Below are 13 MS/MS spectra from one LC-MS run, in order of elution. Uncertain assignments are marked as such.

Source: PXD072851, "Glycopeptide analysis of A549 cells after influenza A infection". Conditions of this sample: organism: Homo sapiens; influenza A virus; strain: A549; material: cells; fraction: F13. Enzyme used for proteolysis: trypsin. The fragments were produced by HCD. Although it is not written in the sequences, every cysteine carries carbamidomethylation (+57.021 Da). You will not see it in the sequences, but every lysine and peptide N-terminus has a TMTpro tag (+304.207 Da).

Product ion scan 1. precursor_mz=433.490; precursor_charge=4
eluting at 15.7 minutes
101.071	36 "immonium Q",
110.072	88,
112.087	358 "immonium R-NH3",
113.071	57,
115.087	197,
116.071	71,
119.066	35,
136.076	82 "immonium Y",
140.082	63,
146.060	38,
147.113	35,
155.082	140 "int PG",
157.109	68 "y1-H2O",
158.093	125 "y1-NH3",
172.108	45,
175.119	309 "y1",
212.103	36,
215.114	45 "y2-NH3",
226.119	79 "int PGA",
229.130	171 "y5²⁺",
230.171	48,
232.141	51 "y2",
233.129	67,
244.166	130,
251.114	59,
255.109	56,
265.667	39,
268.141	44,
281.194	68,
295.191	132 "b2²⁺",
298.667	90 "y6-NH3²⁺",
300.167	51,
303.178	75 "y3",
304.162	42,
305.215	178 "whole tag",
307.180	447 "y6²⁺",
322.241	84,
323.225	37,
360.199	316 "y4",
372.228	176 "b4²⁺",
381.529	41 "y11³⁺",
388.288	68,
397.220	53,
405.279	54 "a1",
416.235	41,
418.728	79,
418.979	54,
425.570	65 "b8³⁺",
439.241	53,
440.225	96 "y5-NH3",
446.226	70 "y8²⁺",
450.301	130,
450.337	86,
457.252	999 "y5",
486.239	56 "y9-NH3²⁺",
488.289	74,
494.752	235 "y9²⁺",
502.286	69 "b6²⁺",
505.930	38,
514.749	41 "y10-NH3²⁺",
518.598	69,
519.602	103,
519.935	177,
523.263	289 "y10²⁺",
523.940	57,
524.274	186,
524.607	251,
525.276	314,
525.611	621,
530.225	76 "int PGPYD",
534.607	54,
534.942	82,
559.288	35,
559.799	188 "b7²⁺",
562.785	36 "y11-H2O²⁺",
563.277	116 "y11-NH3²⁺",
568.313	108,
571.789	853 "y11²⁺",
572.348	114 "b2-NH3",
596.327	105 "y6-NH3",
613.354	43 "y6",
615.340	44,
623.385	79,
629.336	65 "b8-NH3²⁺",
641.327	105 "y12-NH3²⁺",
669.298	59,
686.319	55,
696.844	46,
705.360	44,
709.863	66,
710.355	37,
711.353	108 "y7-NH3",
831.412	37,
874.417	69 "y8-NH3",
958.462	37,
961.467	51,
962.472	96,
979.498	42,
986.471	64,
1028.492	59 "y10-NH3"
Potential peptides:
* QRPGPYDRPGAGR | 99%

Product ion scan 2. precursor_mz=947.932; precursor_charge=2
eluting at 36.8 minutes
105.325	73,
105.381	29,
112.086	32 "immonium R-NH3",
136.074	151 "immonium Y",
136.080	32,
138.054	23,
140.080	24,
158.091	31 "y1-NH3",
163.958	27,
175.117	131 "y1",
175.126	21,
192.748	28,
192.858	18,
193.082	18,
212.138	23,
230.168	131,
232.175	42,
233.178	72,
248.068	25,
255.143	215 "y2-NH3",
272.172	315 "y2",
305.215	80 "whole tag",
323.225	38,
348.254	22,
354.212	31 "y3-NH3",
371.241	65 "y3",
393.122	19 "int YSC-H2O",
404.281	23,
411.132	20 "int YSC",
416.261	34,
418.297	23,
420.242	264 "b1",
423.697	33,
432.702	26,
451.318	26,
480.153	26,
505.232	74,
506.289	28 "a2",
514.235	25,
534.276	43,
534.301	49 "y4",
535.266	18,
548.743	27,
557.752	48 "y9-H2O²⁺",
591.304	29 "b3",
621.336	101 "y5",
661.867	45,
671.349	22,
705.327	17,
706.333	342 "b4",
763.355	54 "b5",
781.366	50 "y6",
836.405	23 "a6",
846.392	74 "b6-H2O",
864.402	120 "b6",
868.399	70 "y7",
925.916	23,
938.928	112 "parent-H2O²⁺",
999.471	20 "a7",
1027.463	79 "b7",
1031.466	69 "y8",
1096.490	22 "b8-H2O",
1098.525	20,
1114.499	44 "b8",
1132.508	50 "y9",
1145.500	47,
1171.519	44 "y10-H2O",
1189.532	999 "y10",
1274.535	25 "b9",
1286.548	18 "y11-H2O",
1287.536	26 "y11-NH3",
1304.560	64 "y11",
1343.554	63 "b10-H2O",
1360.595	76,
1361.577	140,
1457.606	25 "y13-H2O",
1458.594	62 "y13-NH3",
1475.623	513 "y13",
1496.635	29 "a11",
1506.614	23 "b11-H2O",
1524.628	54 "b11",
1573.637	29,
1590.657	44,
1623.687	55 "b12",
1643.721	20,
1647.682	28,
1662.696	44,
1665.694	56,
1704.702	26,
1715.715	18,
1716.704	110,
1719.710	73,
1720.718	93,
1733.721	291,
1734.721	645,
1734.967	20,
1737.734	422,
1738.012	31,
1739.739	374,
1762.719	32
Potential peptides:
* DNGN[Deamidated]GTYSCSYVPR | 99%

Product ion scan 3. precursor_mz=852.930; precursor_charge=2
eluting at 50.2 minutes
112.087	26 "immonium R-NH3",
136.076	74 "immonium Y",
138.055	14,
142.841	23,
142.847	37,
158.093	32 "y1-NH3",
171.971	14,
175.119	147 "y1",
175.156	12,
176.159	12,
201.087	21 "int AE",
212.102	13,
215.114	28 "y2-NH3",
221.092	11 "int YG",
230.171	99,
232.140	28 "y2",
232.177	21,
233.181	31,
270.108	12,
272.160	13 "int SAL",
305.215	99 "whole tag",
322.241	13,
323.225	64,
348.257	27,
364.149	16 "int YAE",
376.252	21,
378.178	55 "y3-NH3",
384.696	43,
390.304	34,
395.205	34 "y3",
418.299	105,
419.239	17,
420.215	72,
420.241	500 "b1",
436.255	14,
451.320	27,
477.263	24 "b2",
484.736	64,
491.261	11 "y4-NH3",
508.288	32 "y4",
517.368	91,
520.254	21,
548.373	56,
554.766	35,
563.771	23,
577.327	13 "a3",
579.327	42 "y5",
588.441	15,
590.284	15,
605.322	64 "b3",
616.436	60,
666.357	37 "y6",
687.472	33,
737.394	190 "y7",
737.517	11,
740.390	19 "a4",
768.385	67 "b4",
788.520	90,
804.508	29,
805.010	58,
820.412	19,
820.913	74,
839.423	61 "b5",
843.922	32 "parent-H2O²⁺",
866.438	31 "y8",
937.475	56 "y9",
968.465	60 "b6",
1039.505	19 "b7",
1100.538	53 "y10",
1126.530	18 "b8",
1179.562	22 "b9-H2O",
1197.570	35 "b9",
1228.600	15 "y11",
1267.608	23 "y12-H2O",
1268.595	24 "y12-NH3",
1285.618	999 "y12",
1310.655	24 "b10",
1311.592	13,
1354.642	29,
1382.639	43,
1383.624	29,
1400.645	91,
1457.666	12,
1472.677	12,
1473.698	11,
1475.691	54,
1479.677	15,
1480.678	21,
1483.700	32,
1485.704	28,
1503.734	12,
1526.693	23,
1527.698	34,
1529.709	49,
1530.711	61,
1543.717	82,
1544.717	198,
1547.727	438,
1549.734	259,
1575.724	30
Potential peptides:
* N[Deamidated]GQYAEASALYGR | 99%

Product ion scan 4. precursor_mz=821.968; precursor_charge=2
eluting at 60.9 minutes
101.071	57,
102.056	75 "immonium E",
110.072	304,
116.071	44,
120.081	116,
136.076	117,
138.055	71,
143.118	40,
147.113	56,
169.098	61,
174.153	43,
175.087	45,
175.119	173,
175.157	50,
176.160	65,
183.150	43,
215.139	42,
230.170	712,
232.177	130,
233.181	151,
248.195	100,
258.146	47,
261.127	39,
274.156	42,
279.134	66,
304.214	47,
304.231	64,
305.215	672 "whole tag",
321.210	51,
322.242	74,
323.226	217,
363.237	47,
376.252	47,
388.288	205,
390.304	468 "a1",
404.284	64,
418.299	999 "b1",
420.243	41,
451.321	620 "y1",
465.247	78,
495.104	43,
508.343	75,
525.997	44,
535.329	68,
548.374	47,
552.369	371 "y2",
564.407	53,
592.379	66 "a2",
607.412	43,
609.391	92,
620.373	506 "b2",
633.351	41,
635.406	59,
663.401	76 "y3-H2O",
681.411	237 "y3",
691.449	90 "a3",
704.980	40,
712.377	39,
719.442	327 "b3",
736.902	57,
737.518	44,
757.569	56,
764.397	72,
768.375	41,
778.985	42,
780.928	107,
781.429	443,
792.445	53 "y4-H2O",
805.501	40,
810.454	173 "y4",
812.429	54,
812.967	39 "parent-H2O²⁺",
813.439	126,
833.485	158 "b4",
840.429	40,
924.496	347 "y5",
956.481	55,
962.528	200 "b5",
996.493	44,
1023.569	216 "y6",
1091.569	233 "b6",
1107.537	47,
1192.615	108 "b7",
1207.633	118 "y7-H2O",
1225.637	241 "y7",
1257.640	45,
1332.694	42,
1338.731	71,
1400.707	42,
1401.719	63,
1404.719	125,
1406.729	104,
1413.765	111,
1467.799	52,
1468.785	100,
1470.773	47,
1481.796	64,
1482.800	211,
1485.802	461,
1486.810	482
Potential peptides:
* IW[Oxidation]VNEETK | 90%

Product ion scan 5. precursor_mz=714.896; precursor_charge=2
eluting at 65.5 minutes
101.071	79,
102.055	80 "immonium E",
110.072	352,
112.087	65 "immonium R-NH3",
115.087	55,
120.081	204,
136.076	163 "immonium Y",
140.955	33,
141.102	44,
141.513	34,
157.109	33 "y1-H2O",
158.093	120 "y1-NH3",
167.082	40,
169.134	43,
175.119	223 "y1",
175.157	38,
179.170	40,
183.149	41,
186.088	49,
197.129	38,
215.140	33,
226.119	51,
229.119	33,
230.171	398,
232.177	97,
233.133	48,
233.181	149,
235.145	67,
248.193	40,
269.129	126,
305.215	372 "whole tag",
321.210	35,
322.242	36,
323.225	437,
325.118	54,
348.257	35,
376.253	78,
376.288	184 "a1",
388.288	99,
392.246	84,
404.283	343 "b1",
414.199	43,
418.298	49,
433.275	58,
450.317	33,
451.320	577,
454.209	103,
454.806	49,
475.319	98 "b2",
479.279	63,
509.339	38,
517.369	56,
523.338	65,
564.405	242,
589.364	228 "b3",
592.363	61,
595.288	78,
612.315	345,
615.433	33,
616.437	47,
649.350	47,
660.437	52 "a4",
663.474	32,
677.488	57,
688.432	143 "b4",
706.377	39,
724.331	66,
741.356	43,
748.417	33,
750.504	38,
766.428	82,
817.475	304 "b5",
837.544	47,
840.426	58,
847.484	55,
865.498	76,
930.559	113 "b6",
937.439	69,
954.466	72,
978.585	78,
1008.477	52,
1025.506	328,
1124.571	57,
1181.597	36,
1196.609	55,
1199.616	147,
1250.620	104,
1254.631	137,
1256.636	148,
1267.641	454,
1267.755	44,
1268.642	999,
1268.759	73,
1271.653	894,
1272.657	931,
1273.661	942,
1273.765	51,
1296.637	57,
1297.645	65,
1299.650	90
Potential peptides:
* VANVELCYR selected as M+1 | 75%

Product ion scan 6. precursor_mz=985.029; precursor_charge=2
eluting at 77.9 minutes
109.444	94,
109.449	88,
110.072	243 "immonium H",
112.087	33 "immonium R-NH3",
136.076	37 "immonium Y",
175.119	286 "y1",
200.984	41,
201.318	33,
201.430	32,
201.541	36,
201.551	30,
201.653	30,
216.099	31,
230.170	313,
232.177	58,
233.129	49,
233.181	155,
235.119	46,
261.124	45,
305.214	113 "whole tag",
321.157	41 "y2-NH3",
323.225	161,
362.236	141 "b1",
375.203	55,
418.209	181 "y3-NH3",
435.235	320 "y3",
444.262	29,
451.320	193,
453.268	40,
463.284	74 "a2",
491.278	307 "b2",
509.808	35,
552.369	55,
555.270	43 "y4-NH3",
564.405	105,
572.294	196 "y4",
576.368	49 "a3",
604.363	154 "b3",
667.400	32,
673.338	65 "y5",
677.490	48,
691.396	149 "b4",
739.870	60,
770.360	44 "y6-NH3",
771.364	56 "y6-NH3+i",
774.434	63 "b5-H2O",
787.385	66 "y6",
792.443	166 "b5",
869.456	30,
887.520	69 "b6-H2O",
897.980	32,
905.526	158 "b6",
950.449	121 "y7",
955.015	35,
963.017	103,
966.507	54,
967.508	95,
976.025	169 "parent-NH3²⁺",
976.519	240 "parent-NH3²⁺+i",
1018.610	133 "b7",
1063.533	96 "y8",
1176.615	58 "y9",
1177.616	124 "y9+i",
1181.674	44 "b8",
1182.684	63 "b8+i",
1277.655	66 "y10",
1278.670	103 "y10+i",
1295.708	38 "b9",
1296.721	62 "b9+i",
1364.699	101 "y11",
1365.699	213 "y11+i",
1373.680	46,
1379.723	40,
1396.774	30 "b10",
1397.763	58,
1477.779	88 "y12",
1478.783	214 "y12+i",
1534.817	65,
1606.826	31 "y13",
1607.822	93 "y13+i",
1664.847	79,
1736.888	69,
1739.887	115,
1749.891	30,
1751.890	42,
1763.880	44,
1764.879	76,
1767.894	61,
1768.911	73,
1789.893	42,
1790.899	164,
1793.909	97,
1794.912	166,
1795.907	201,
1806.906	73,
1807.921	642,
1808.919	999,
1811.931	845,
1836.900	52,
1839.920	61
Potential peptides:
* GELSTLLYNTHPYR selected as M+1 | 99%

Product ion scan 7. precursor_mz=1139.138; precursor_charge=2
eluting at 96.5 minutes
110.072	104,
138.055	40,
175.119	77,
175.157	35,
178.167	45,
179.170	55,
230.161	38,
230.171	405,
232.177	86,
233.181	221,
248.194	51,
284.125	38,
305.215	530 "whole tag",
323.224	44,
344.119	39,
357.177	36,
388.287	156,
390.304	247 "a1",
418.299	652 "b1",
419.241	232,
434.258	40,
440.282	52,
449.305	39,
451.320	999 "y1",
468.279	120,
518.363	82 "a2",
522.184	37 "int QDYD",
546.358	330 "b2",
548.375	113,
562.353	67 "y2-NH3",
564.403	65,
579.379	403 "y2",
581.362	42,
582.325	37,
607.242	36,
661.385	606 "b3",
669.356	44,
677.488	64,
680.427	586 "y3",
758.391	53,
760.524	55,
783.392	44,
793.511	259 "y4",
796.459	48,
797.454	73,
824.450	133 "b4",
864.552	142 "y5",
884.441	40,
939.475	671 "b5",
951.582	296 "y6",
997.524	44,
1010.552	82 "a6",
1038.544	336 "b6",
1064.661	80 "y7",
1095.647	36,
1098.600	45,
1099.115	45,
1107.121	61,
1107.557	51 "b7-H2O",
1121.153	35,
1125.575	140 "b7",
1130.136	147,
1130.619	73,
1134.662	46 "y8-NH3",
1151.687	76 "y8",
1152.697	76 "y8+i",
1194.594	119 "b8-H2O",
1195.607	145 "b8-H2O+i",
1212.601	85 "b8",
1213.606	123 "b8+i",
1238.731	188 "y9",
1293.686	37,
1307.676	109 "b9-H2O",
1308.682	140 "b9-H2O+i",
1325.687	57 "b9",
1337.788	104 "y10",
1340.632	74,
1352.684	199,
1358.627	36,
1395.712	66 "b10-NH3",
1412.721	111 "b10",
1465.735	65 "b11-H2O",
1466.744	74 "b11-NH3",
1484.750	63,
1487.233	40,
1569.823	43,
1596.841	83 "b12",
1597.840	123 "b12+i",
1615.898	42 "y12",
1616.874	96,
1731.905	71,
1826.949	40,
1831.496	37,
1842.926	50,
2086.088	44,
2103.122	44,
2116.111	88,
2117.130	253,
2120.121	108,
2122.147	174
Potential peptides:
* LQDYDVSSISALTQK selected as M+1 | 99%

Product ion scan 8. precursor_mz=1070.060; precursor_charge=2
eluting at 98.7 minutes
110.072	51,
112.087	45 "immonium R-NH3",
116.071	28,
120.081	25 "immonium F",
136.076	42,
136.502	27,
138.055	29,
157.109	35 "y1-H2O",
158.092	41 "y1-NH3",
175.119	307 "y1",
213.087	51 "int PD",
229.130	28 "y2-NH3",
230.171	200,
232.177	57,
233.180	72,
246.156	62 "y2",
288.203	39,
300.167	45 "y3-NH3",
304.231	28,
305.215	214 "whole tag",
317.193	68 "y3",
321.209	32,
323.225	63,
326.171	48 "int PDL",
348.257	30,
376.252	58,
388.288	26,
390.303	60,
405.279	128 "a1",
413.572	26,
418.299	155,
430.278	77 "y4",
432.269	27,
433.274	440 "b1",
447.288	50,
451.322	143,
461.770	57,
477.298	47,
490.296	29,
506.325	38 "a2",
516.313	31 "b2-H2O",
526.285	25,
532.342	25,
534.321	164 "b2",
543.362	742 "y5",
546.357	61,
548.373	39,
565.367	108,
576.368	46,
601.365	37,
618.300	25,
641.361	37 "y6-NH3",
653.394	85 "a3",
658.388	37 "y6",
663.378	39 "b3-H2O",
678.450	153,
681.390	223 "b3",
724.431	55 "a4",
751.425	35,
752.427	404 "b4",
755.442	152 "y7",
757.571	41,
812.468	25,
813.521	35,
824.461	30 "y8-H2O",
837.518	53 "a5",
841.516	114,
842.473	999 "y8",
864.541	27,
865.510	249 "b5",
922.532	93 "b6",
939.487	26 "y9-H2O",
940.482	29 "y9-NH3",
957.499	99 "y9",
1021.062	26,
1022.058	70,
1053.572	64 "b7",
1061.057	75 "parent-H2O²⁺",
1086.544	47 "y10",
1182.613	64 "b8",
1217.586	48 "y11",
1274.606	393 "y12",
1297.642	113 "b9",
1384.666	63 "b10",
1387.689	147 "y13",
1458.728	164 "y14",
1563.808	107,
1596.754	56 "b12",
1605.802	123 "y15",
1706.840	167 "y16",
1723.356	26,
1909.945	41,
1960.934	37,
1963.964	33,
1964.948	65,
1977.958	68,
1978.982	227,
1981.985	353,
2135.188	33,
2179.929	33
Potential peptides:
* QTFAIGMEDSPDLLAAR | 99%

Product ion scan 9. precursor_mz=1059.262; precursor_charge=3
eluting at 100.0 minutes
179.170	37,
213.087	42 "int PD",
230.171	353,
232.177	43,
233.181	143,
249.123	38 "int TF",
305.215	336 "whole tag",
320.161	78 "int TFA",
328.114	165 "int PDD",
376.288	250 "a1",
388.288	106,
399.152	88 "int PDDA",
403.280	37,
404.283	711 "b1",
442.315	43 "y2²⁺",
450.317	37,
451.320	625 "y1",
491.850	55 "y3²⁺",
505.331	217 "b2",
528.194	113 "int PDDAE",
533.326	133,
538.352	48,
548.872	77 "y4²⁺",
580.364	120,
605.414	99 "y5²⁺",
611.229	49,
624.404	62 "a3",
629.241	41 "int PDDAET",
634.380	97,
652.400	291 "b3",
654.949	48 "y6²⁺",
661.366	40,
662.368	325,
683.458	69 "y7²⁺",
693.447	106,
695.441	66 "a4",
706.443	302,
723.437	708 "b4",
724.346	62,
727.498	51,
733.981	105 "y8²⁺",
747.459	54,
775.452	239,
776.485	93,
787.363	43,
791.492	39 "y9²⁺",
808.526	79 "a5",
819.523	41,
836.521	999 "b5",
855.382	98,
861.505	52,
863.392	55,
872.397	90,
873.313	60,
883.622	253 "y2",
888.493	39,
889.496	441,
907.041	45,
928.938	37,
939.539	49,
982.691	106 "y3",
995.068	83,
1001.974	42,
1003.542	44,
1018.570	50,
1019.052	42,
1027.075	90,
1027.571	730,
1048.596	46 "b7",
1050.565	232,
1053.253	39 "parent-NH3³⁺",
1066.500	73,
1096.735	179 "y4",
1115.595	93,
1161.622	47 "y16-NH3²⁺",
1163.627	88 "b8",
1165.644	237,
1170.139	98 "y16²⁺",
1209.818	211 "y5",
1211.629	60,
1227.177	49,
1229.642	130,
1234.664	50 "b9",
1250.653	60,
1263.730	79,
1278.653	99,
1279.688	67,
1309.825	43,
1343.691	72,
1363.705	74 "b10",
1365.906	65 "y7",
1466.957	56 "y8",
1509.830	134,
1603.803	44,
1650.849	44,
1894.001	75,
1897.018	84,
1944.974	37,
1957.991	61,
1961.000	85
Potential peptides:
* VTFALPDDAETEDTGVLNVKK selected as M+1 | 99%

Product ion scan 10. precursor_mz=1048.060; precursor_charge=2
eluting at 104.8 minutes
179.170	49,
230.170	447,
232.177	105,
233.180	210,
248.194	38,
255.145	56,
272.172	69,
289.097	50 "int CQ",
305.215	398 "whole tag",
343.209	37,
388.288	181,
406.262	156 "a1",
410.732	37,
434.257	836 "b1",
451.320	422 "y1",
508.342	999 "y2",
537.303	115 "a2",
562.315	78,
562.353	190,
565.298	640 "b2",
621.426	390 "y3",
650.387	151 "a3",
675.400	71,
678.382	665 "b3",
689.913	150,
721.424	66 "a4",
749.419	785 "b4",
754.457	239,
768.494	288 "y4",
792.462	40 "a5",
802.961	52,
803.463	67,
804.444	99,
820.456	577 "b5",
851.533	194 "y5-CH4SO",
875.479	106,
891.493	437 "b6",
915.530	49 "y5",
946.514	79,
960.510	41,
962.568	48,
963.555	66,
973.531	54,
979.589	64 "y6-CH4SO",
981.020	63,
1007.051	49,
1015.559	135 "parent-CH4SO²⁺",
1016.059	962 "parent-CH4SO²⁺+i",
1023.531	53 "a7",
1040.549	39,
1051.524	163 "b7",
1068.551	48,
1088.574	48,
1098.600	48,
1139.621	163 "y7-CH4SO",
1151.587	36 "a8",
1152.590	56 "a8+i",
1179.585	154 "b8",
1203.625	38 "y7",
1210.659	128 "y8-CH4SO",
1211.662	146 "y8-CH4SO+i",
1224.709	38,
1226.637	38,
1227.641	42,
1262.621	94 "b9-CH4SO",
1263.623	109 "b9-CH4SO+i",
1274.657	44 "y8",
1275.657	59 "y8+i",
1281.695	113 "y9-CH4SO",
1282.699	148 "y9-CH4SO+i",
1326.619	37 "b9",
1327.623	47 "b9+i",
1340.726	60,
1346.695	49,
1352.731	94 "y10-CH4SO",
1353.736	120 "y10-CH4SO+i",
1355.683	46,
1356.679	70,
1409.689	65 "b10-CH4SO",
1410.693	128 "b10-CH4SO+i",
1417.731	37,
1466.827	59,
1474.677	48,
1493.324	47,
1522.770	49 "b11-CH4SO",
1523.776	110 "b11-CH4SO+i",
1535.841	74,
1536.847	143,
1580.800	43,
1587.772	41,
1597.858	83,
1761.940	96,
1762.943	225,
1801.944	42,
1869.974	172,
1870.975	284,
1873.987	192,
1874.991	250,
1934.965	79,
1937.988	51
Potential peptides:
* EMLAAACQM[Oxidation]FLGK selected as M+1 | 99%

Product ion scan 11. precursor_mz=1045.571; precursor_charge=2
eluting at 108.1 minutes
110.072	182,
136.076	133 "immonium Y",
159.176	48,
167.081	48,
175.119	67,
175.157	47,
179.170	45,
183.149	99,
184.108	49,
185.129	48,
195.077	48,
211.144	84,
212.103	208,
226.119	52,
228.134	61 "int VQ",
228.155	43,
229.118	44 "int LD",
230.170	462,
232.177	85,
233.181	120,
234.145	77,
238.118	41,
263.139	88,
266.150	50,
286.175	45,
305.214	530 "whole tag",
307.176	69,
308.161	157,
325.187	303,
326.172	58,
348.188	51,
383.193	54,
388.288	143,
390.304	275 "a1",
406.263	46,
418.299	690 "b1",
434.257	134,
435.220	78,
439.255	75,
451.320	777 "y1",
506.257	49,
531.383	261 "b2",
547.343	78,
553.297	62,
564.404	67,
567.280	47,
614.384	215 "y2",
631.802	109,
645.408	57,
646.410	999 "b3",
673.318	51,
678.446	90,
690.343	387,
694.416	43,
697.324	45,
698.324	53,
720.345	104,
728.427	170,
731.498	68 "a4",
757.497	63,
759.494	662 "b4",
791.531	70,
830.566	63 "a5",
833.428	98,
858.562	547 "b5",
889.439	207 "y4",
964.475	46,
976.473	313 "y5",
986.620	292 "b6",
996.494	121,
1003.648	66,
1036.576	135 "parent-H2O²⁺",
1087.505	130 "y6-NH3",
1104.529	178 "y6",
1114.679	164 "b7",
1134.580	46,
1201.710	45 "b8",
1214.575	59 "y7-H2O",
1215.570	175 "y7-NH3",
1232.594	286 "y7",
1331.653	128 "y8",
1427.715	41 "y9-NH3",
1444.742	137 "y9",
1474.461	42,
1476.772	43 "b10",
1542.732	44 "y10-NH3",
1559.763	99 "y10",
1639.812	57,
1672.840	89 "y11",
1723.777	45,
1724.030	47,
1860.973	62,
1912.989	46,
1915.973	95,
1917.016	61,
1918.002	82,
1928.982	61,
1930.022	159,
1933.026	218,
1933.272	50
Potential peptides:
* LLDLVQQSCN[Deamidated]YK | 90%

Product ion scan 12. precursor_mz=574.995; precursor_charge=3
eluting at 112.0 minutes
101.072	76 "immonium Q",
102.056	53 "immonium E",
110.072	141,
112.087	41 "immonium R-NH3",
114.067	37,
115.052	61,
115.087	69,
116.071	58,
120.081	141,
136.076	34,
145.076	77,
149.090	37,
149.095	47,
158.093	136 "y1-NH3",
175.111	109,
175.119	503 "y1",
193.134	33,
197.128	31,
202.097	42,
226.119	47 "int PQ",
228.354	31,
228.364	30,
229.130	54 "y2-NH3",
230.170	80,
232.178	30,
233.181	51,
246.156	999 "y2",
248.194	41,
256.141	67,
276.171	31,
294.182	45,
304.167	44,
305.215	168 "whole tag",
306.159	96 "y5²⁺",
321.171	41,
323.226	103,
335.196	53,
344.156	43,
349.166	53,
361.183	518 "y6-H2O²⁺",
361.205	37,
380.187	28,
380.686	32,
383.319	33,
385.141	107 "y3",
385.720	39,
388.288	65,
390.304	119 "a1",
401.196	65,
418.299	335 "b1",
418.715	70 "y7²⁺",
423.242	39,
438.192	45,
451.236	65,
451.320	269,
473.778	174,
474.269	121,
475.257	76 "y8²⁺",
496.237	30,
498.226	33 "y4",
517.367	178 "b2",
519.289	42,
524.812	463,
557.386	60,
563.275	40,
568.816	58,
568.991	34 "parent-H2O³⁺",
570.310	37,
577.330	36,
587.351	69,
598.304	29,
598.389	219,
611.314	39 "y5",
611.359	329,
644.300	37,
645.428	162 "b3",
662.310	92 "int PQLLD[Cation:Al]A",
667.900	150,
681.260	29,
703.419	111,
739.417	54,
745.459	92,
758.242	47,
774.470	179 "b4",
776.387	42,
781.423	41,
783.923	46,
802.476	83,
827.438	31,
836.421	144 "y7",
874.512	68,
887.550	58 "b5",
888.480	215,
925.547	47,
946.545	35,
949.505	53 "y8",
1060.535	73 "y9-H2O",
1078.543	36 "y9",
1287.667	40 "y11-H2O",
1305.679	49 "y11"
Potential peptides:
* IVQELPQLLDAR plus an aluminium ion in place of three protons (+23.958 Da), site not determined | 90%

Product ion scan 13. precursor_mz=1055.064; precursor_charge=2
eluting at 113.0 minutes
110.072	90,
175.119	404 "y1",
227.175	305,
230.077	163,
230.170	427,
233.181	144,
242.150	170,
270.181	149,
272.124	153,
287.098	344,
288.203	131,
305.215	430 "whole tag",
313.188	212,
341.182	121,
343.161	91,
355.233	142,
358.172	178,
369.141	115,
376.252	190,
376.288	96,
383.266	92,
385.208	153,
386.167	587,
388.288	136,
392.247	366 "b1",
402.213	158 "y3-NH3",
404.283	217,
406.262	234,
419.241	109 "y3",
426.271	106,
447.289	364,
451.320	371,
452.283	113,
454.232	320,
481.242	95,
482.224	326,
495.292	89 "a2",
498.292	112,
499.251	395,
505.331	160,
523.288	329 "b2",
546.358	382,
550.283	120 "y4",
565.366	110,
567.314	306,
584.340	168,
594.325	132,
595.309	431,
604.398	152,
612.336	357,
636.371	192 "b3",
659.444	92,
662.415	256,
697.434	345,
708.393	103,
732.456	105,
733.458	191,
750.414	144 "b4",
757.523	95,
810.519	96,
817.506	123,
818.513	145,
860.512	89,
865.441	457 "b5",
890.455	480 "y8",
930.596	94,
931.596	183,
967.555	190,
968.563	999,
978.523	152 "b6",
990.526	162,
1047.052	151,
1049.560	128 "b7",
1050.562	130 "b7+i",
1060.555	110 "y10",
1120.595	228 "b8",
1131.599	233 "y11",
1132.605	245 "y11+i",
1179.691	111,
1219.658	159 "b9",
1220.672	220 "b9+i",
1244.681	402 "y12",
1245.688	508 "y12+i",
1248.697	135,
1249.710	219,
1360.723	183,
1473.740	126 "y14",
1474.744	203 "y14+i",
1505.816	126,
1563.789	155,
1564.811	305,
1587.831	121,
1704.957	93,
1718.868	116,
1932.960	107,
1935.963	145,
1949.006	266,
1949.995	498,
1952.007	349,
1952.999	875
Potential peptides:
* SMLNDIAAVPATAMPFR | 99%